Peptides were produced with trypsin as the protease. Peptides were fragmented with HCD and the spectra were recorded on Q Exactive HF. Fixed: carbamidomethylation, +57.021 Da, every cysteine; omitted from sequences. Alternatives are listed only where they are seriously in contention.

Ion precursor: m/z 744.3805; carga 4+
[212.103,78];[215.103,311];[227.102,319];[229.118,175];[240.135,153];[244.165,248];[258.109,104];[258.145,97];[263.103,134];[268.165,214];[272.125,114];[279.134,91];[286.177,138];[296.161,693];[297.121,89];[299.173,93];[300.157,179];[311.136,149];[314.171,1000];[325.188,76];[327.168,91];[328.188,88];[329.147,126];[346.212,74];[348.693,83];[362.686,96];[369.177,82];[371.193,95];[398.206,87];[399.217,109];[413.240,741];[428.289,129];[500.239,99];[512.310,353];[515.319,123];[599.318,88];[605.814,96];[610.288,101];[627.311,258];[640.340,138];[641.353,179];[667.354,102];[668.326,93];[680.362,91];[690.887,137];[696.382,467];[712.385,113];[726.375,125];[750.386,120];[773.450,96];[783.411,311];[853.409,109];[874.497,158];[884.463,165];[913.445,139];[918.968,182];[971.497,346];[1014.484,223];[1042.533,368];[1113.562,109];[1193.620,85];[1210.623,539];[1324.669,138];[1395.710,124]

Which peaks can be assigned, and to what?
y3 = 399.217; y5 = 599.318; y6 = 696.382; y6^2+ = 348.693; y8 = 884.463; y9 = 971.497; y10 = 1042.533; y11 = 1113.562; y12 = 1210.623; y12^2+ = 605.814; y13 = 1324.669; y14 = 1395.710; y19^2+ = 918.968; b2 = 215.103; b3 = 314.171; b4 = 413.240; b5 = 512.310; b6 = 641.353; b7 = 712.385; b3-18 = 296.161; a3 = 286.177; NP internal = 212.103; EP internal = 227.102; VE internal = 229.118; PAA internal = 240.135; GSI internal = 258.145; EAA internal = 272.125; IAN internal = 299.173; VEA internal = 300.157; PAAS internal = 327.168; VVE internal = 328.188; PSGS internal = 329.147; AAEP internal = 369.177; VEAA internal = 371.193

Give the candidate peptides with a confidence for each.
(ac)-ATVVVEAAEPEPSGSIANPAASTSPSLSHR - confident